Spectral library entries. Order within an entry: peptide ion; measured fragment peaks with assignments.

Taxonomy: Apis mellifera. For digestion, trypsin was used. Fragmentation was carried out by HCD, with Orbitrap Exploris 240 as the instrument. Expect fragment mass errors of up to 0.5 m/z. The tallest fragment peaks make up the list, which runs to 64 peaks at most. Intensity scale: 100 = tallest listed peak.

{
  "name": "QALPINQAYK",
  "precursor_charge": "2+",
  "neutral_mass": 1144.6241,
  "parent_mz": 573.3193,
  "mzs": [120.18,129.23,130.25,136.15,147.17,154.20,155.18,171.20,172.24,175.18,182.18,183.18,184.10,185.24,200.16,201.23,211.17,213.16,215.13,226.24,228.16,229.17,230.11,242.24,243.18,250.17,283.20,288.28,295.22,296.19,297.18,310.26,311.23,313.29,314.23,325.26,342.27,343.18,361.29,381.27,417.31,449.30,453.26,492.31,507.29,509.34,524.33,525.31,589.38,623.44,624.32,687.44,736.48,737.54,747.47,748.41,816.46,818.50,819.49,833.52,834.53,946.68,1031.62,1032.67],
  "intensities": [9,35,17,38,29,28,43,11,56,12,76,62,9,22,72,32,19,22,10,9,10,22,47,15,38,12,10,36,31,37,11,24,9,45,33,22,14,10,14,17,26,12,25,10,12,16,29,11,28,44,12,13,20,9,19,9,13,15,9,100,38,13,14,11],
  "assignment": ["","y1-H2O","","Imm-Y","y1","","","","a2","","b2-H2O","","","","b2","","","","","","","","","","","","","","b3-H2O","b3-NH3","","y2","","b3","","","","","","y3","y7++","","","y4-NH3","","y4","","","","y5","y5 isotope","","y6","y6 isotope","b7-H2O","b7-H2O isotope","y7-NH3","b8-H2O","","y7","y7 isotope","y8","",""]
}
Assignment confidence: 0.99

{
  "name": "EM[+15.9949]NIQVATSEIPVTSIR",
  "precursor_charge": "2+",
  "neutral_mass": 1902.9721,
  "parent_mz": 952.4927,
  "mzs": [159.15,175.11,183.19,185.16,195.16,196.11,199.13,200.19,213.21,226.21,227.23,228.20,242.15,243.25,245.11,259.13,260.22,262.09,277.20,288.25,299.23,309.24,327.18,328.15,339.21,356.25,357.27,358.13,373.18,374.20,375.23,383.24,391.20,392.20,441.19,458.22,459.24,476.29,486.28,487.25,490.30,503.25,504.27,523.08,576.23,655.31,672.45,673.39,785.54,786.70,1001.66,1002.60,1102.76,1103.73,1173.72,1174.81,1272.79,1273.84,1382.96,1383.90,1384.76,1400.91,1401.70,1402.00],
  "intensities": [12,31,14,15,16,10,10,21,31,19,12,19,13,11,14,36,19,12,25,12,10,11,15,11,10,13,10,11,84,26,23,12,44,24,25,52,23,29,30,12,11,10,27,13,13,16,86,21,29,10,29,10,55,20,100,38,59,29,12,23,10,53,10,19],
  "assignment": ["","y1","","","","","","","","","","","","","","b2-H2O","","","b2","y2","","","","","","","","","b3-H2O","","","","b3","","","y8++","","y4 or a4","b4-H2O","","","","b4","","","","y6","y6 isotope","y7","y7 isotope","y9","y9 isotope","y10","y10 isotope","y11","y11 isotope","y12","y12 isotope","","","","y13","",""]
}
Assignment confidence: 0.99